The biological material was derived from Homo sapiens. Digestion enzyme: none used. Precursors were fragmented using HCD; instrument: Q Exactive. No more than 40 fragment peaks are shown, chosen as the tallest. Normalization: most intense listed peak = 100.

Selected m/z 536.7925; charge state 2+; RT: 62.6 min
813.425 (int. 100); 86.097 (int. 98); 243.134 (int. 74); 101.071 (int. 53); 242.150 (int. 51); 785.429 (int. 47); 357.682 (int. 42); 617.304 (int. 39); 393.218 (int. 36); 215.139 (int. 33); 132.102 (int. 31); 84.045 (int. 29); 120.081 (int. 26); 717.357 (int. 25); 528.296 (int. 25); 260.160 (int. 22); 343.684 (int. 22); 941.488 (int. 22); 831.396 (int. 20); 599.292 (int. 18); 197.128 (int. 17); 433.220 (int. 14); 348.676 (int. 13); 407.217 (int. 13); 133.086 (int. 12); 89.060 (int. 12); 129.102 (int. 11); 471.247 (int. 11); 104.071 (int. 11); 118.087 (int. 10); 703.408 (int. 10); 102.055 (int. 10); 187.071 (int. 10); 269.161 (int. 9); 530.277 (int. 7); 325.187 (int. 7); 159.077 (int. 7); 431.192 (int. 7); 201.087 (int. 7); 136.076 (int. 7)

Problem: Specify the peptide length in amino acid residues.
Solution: The peptide has 9 residues.

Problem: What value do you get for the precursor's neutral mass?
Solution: The neutral mass is 1071.570 Da, from (m/z − 1.00728) × 2.

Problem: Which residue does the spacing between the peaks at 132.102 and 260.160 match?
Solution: The residue matching the gap of 128.058 is glutamine (Q), residue mass 128.059.

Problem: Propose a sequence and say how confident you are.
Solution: FERPSPVQL, 99%

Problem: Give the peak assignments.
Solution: 84.045: imm E-H2O, 86.097: imm L/I, 101.071: imm Q, 102.055: imm E, 120.081: imm F, 132.102: y(1), 197.128: internal-PV, 242.150: y(2)-H2O, 243.134: y(2)-NH3, 260.160: y(2), 325.187: internal-PVQ, 348.676: b(6)-H2O++, 357.682: b(6)++, 407.217: b(7)++, 433.220: b(3), 471.247: b(8)++, 530.277: b(4), 599.292: b(5)-H2O, 617.304: b(5), 785.429: a(7), 813.425: b(7), 941.488: b(8)